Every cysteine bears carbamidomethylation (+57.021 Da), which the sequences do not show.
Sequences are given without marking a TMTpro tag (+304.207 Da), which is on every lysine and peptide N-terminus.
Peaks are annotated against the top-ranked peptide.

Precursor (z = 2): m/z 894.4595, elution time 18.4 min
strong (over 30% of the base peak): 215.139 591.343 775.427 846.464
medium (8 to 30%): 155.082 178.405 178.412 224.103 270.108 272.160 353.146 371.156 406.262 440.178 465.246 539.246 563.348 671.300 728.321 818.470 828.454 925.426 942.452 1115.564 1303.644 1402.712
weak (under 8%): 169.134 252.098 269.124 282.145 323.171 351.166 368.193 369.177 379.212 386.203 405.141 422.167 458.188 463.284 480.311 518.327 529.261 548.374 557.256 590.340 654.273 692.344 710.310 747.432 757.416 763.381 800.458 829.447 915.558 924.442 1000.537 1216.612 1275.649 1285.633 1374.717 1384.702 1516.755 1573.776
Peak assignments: y2 +PV 215.139, y3 +G 272.160, y4 +N 386.203, y10 942.452, b1 +T 406.262, b2 +G 463.284, b3 +Q 591.343, b5 +PS 775.427, b6 +A 846.464, b8 +PG 1000.537, b9 +D 1115.564, b10 +T 1216.612, b11 +S 1303.644, b12 +V 1402.712, b13 +N 1516.755, b14 +G 1573.776, y4-H2O 368.193, y4-NH3 369.177, y10-H2O 924.442, y10-NH3 925.426, b5-H2O 757.416, b6-H2O 828.454, b11-H2O 1285.633, b12-H2O 1384.702, a3 563.348, a5 747.432, a6 818.470, a11 1275.649, a12 1374.717, int PG 155.082, int NGP 269.124, int PGD 270.108, int PGDT 371.156, int PGDTS 458.188, int PGDTSV 557.256
Leading candidate: TGQPSAPGDTSVNGPV (prob. 99%)
Calculated monoisotopic mass: 1786.9022 Da
Matched intensity: 74%
Cleavages seen: 12 of 15
Residues the ladder does not order: P4-S5, P7-G8, P15-V16

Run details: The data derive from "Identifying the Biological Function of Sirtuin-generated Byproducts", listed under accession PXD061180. This sample is of Homo sapiens origin. Sample conditions: strain: HCT116; material: cell lysate; extract: soluble fraction after 48-58 °C heat gradient; multiplexed treatments: water control, O-acetyl-ADP-ribose, ADP-ribose, nicotinamide, NAD, AMP (1 mM each). Proteins were subjected to digestion with trypsin. Instrument and fragmentation method: Orbitrap Fusion Lumos, HCD.